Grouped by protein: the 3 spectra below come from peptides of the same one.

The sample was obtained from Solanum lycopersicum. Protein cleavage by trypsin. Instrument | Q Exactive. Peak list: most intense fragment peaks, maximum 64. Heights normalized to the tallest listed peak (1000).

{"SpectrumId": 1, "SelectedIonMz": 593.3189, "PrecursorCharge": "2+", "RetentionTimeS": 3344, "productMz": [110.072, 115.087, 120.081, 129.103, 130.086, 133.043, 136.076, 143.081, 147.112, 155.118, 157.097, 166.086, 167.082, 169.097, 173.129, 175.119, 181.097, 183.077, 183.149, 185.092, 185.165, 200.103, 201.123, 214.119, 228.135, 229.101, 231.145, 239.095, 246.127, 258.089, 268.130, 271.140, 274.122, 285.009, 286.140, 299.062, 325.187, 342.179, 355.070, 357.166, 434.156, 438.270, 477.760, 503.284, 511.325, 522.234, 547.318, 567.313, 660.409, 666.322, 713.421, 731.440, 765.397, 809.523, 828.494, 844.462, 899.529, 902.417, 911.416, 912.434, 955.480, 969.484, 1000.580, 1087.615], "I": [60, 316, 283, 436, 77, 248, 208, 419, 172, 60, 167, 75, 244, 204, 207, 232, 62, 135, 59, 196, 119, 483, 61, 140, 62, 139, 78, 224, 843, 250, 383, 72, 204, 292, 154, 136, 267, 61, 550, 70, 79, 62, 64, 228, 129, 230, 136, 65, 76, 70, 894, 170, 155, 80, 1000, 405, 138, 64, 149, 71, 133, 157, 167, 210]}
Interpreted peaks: 147.112 [y1+], 503.284 [y4+], 713.421 [y6+], 844.462 [y7+], 143.081 [b2+], 214.119 [b3+], 342.179 [b4+], 129.103 [y1-H2O+], 130.086 [y1-NH3+], 955.480 [y8-NH3+], 477.760 [y8-H2O++], 666.322 [b7-NH3+], 115.087 [a2+], 271.140 [int(AAQ)], 325.187 [int(PIN)], 438.270 [int(PINL)], 567.313 [int(PINLE)]
Match: AAAQMPINLEK 99%

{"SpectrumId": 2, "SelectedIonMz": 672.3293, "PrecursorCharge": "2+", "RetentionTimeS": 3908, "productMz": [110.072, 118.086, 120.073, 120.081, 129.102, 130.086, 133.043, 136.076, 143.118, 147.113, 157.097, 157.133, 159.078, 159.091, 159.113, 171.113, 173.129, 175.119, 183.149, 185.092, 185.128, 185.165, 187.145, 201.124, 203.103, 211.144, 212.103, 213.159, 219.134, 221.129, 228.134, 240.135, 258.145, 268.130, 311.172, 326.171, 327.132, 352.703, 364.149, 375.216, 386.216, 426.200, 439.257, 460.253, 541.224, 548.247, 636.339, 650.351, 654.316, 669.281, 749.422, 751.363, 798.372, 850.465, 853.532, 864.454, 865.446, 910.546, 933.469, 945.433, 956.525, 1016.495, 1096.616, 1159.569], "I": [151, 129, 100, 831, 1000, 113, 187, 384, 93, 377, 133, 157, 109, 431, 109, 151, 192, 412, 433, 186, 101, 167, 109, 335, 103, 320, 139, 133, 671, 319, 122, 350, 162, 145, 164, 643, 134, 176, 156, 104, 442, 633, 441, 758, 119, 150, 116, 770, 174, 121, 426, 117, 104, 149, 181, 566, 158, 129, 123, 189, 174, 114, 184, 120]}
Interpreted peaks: 118.086 [y1+], 219.134 [y2+], 211.144 [b2+], 439.257 [b4+], 650.351 [b6+], 749.422 [b7+], 864.454 [b8+], 201.124 [y2-H2O+], 183.149 [a2+], 311.172 [int(PNV)], 326.171 [int(PID)], 327.132 [int(DPN)], 426.200 [int(DPNV)], 636.339 [int(PIDPNV)], 133.043 [Imm-C(cam)]
Match: IPIDPNVDC[Carbamidomethyl]TTV 99%

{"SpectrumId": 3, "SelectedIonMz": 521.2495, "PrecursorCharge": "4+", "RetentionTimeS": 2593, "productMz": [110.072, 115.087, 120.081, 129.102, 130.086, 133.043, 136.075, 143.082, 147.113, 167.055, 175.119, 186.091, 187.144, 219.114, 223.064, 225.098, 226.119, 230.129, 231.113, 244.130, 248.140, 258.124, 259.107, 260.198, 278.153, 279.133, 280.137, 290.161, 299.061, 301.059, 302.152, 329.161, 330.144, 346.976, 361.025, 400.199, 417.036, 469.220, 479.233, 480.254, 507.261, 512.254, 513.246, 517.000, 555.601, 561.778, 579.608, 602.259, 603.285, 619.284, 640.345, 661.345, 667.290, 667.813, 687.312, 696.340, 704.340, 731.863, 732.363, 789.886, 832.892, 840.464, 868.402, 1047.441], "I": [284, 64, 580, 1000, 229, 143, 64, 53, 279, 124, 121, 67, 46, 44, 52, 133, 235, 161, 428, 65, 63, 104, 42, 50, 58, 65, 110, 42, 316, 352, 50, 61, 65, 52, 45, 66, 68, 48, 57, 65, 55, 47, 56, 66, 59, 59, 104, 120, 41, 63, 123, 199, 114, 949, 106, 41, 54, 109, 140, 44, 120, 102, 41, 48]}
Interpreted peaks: 147.113 [y1+], 260.198 [y2+], 507.261 [y4+], 667.290 [y5+], 561.778 [y9++], 619.284 [y10++], 667.813 [y11++], 731.863 [y12++], 832.892 [y14++], 555.601 [y14+++], 868.402 [y15++], 129.102 [y1-H2O+], 130.086 [y1-NH3+], 258.124 [b2-H2O+], 259.107 [b2-NH3+], 329.161 [b3-H2O+], 330.144 [b3-NH3+], 400.199 [b4-H2O+], 602.259 [b6-H2O+], 248.140 [a2+], 517.000 [parent-NH3++++], 120.081 [Imm-F], 133.043 [Imm-C(cam)], 732.363 [y12++ M+1]
Match: QFAASDKPDREGIC[Carbamidomethyl]SC[Carbamidomethyl]LK 99%

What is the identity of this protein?
Non-specific lipid-transfer protein (LOC101254216, A0A3Q7HQ49).

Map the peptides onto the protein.
QFAASDKPDREGICSCLK (65-82), AAAQMPINLEK (83-93), IPIDPNVDCTTV (107-118).

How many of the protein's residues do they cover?
Sequence coverage: 41/118 residues, 35%.